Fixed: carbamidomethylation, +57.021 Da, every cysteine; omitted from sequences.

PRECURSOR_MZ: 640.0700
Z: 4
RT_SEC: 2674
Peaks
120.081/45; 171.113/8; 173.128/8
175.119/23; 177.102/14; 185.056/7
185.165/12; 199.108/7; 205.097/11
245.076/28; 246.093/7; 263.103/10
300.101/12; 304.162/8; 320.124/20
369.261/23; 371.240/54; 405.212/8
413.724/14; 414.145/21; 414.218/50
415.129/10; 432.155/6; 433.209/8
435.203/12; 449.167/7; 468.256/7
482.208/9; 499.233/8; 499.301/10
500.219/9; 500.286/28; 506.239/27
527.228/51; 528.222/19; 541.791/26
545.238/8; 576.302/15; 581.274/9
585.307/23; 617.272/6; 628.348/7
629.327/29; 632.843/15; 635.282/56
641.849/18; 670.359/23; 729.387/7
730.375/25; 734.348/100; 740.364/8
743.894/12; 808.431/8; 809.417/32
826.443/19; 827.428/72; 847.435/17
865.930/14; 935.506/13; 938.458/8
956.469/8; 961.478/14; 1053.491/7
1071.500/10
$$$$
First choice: VLRPPGGGSNFSLGFDEPTEQ(+0.98)PVR (99%)
Modifications: deamidation on Q21; Molecular formula: C113H173N31O37; Monoisotopic mass: 2556.2609 Da; Explained intensity: 59%; From protein: Jupiter microtubule associated homolog 1 (JPT1, Q9UK76); Residues: 20-43; Species: Homo sapiens; Observed mass: 2556.251 Da; Stretches of unproven order: V1-R3, P4-N10, P22-V23
Ion assignments: {"175.12": "y1", "371.24": "y3", "500.29": "y4", "629.33": "y5", "730.38": "y6", "827.43": "y7", "414.22": "y7 2+", "956.47": "y8", "1071.50": "y9", "369.26": "b3", "935.51": "b10", "468.26": "b10 2+", "541.79": "b11 2+", "585.31": "b12 2+", "641.85": "b13 2+", "670.36": "b14 2+", "743.89": "b15 2+", "865.93": "b17 2+", "809.42": "y7-H2O", "405.21": "y7-H2O 2+", "938.46": "y8-H2O", "1053.49": "y9-H2O", "576.30": "b12-H2O 2+", "632.84": "b13-H2O 2+", "185.17": "a2", "171.11": "int LG", "177.10": "int GF-CO", "199.11": "int PT", "205.10": "int GF", "245.08": "int DE", "263.10": "int FD", "320.12": "int GFD", "433.21": "int LGFD", "449.17": "int GFDE", "120.08": "F immonium"}

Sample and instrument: The sample was obtained from Homo sapiens. Cleaved with trypsin. Dissociation method: HCD.